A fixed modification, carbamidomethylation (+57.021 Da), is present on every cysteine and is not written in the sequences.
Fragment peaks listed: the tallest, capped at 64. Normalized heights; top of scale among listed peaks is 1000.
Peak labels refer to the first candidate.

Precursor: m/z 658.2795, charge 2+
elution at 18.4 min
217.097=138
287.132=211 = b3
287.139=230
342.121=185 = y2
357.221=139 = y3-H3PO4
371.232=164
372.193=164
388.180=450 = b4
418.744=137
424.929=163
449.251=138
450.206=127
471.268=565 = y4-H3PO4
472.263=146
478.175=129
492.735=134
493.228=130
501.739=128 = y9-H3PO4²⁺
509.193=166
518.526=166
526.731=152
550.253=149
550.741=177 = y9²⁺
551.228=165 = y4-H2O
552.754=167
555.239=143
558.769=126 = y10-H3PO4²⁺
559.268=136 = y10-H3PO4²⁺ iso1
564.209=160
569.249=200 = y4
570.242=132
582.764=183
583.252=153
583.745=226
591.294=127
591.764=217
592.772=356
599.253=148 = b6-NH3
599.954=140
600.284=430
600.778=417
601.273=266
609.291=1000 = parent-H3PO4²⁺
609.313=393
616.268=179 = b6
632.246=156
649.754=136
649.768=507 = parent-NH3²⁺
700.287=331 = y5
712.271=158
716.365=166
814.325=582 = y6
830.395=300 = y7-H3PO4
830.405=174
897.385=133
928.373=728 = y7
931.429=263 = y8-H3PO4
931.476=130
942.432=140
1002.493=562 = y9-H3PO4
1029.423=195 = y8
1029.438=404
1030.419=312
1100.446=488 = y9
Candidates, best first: {"TNATNNMNLS(ph)R": "high"}
Chemical formula: C47H83N18O22PS
Monoisotopic mass: 1314.5388 Da
Error: +4.3 ppm
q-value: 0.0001
Source protein: E3 ubiquitin-protein ligase HECTD1 (HECTD1, Q9ULT8)
Protein's organism: Homo sapiens
Measured neutral mass: 1314.544 Da

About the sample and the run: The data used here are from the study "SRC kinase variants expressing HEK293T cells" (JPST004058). Sample organism: Homo sapiens. Experimental condition: strain: HEK293T; material: cell lysate; extract: TiO2 phosphopeptide enrichment; genotype: GFP only (control). Cleaved with trypsin.